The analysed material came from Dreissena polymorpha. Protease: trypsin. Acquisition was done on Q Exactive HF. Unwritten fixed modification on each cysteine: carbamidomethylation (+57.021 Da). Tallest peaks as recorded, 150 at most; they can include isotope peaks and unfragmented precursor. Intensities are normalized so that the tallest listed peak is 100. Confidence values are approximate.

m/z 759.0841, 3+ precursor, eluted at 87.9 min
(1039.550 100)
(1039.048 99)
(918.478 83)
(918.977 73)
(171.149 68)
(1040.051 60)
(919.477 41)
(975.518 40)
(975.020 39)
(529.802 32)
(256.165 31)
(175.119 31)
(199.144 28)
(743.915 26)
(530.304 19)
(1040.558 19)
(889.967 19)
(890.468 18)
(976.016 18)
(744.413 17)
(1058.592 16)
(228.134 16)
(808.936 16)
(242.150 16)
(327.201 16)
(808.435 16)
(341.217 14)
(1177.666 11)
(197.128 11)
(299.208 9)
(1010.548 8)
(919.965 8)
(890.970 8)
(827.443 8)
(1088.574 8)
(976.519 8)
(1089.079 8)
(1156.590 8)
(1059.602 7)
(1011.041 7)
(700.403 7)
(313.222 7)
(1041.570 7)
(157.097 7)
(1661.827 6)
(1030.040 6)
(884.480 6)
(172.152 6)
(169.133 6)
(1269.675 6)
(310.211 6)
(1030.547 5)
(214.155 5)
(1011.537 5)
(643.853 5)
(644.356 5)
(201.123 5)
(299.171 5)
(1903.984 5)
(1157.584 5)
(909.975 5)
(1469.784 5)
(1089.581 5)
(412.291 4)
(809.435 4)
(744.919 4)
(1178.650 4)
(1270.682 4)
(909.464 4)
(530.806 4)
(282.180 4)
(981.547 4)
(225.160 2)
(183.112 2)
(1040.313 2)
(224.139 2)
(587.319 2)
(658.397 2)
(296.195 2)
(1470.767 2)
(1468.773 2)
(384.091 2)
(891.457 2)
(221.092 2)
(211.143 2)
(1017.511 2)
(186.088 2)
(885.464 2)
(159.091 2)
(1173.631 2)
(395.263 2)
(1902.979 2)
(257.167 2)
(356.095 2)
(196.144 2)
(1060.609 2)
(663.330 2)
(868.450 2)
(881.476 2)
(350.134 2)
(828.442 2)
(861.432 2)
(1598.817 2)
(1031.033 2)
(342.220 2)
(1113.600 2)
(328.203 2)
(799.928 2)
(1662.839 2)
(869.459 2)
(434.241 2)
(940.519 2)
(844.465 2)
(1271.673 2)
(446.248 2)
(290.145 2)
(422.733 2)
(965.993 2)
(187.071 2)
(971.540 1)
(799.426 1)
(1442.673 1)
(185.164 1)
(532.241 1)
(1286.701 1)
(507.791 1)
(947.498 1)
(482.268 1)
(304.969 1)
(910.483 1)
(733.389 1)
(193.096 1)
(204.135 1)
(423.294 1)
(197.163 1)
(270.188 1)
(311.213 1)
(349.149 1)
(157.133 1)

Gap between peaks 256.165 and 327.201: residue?
The peaks are 71.036 apart, matching alanine (A) with residue mass 71.037.

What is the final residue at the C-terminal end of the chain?
Arginine, symbol R.

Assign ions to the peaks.
m/z 175.119: y1
m/z 290.145: y2
m/z 446.248: y3
m/z 658.397: y5
m/z 844.465: y7
m/z 422.733: y7++
m/z 1058.592: y9
m/z 529.802: y9++
m/z 1173.631: y10
m/z 587.319: y10++
m/z 1286.701: y11
m/z 643.853: y11++
m/z 700.403: y12++
m/z 743.915: y13++
m/z 808.435: y14++
m/z 889.967: y15++
m/z 918.478: y16++
m/z 975.020: y17++
m/z 1010.548: y18++
m/z 1039.048: y19++
m/z 1088.574: y20++
m/z 199.144: b2
m/z 256.165: b3
m/z 327.201: b4
m/z 827.443: y7-NH3
m/z 940.519: y8-NH3
m/z 1156.590: y10-NH3
m/z 1269.675: y11-NH3
m/z 1469.784: y13-NH3
m/z 1598.817: y14-NH3
m/z 799.426: y14-H2O++
m/z 799.928: y14-NH3++
m/z 909.464: y16-H2O++
m/z 1030.040: y19-H2O++
m/z 1470.767: b15-H2O
m/z 171.149: a2
m/z 299.208: a4
m/z 157.097: int VG
m/z 183.112: int SL-H2O
m/z 187.071: int GE
m/z 193.096: int GY-CO
m/z 201.123: int SL
m/z 221.092: int GY
m/z 228.134: int VGA
m/z 242.150: int GAL
m/z 299.171: int GALG
m/z 341.217: int VGAL
m/z 350.134: int GYE
m/z 172.152: a2 iso1
m/z 257.167: b3 iso1
m/z 328.203: b4 iso1
m/z 342.220: int VGAL iso1
m/z 530.304: y9++ iso1
m/z 530.806: y9++ iso2
m/z 644.356: y11++ iso1
m/z 744.413: y13++ iso1
m/z 744.919: y13++ iso2
m/z 808.936: y14++ iso1
m/z 809.435: y14++ iso2
m/z 828.442: y7-NH3 iso1
m/z 890.468: y15++ iso1
m/z 890.970: y15++ iso2
m/z 918.977: y16++ iso1
m/z 919.477: y16++ iso2
m/z 975.518: y17++ iso1
m/z 976.016: y17++ iso2
m/z 976.519: y17++ iso3
m/z 1011.041: y18++ iso1
m/z 1011.537: y18++ iso2
m/z 1030.547: y19-H2O++ iso1
m/z 1039.550: y19++ iso1
m/z 1040.051: y19++ iso2
m/z 1040.558: y19++ iso3
m/z 1059.602: y9 iso1
m/z 1060.609: y9 iso2
m/z 1089.079: y20++ iso1
m/z 1089.581: y20++ iso2
m/z 1157.584: y10-NH3 iso1
m/z 1270.682: y11-NH3 iso1

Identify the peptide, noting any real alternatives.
{"VVGALGYESLLDTLGEVIRDR": "almost certain"}

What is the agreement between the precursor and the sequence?
Theory gives m/z 759.0813; the error is then +3.7 ppm.

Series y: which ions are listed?
y1, y2, y3, y5, y7, y9, y10, y11, y12, y13, y14, y15, y16, y17, y18, y19 and y20.

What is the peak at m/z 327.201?
The ion at m/z 327.201 is b4, corresponding to the first 4 residues (VVGA), charge 1+.